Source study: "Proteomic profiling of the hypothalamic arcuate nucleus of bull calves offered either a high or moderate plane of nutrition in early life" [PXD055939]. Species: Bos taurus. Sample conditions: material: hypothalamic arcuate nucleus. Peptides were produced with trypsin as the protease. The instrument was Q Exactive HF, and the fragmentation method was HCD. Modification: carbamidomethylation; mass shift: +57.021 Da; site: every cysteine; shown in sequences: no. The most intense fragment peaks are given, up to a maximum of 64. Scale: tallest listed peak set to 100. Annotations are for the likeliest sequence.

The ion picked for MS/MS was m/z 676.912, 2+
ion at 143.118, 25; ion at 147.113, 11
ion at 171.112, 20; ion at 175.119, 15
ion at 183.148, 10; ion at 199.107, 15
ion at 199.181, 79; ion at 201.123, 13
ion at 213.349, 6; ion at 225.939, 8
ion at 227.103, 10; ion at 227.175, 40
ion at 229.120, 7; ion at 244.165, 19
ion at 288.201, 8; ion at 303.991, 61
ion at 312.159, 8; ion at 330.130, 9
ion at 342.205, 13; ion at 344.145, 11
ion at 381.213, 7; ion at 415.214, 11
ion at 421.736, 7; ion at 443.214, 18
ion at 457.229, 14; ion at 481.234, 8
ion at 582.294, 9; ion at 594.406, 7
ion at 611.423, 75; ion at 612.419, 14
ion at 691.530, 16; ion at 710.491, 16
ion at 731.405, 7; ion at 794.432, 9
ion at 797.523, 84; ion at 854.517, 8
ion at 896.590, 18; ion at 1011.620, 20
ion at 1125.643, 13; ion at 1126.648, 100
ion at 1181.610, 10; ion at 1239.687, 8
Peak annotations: 175.12: y1, 288.20: y2, 611.42: y5, 710.49: y6, 797.52: y7, 896.59: y8, 1011.62: y9, 1126.65: y10, 227.18: b2, 342.21: b3, 457.23: b4, 199.18: a2, 201.12: internal LD-CO, 229.12: internal LD, 330.13: internal DDV, 344.15: internal LDD, 443.21: internal LDDV
Proposed sequence: ILDDVSVPLLLR (confidence 0.99)
Formula: C62H109N15O18
Theoretical neutral mass: 1351.8075 Da
Explained intensity: 63%
Bond coverage: 8 of 11
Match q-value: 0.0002
Order taken from the database: P8-L10